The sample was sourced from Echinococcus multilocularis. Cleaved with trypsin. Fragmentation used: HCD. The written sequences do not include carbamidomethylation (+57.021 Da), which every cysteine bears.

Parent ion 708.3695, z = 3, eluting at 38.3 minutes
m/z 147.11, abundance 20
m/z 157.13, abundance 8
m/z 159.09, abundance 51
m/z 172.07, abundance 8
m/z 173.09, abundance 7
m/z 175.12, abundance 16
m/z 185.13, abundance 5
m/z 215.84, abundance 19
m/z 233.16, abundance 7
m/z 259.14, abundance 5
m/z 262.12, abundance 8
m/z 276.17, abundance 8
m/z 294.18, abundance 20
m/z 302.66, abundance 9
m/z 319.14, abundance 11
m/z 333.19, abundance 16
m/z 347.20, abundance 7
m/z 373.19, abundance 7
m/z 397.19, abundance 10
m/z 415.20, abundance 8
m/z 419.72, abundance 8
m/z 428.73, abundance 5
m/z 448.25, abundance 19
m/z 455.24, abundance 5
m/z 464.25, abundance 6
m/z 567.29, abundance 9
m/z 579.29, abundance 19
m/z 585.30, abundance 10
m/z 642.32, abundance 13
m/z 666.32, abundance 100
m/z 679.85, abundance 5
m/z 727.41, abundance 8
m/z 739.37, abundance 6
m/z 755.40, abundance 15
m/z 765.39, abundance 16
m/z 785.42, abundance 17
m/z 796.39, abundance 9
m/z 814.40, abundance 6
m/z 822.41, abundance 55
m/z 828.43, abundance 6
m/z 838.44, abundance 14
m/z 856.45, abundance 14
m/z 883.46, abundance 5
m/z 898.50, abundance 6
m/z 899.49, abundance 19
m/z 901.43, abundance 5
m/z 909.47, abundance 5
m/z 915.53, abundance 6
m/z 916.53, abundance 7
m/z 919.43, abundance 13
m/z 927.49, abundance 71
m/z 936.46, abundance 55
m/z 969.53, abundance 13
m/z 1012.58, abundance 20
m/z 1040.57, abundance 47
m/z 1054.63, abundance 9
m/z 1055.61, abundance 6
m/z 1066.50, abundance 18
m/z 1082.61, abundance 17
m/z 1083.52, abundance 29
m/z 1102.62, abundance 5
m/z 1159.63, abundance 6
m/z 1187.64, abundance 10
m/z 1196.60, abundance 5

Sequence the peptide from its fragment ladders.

The 3+ precursor ion, m/z 708.3695, has neutral mass 2122.087 Da.

Beginning at water plus a proton (19.018), read the y ions from the C-terminus:
y1 175.12: +156.10 = R
y2 276.17: +101.05 = T
y3 347.20: +71.03 = A
y4 448.25: +101.05 = T
y5 579.29: +131.04 = M
y6 666.32: +87.03 = S
y7 765.39: +99.07 = V
y8 822.41: +57.02 = G
y9 936.46: +114.05 = N
y10 1083.52: +147.06 = F
y11 1196.60: +113.08 = L/I
Intact peptide (MH+) less the final y ion: 926.49 = residues left unassigned

Take a proton (1.007) as the start and read the b series from the N-terminus:
b 585.30: +584.29 = residues left unassigned
b 642.32: +57.02 = G
b 755.40: +113.08 = L/I
b 856.45: +101.05 = T
b 927.49: +71.04 = A
b 1040.57: +113.08 = L/I
b 1187.64: +147.07 = F

These singly charged ions give only part of the sequence: <584.29>GLTALFNGVSMTATR. Each L may be isoleucine.

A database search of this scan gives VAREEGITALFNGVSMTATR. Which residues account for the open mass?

584.29 = VAREE (calculated 584.292)
Total: 2122.084 Da calculated, 2122.087 Da from the precursor.

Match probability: 0.99
Peak labels:
157.13 → int(AL-CO)
172.07 → int(NG)
173.09 → int(TA)
175.12 → y1
185.13 → int(AL)
259.14 → y2-NH3
262.12 → int(FN)
276.17 → y2
319.14 → int(FNG)
347.20 → y3
415.20 → int(REE)
419.72 → b8-H2O++
428.73 → b8++
448.25 → y4
455.24 → b9-H2O++
464.25 → b9++
567.29 → b5-H2O
579.29 → y5
585.30 → b5
642.32 → b6
666.32 → y6
679.85 → b13++
727.41 → a7
755.40 → b7
765.39 → y7
822.41 → y8
856.45 → b8
899.49 → a9
909.47 → b9-H2O
919.43 → y9-NH3
927.49 → b9
936.46 → y9
1012.58 → a10
1040.57 → b10
1066.50 → y10-NH3
1083.52 → y10
1187.64 → b11
1196.60 → y11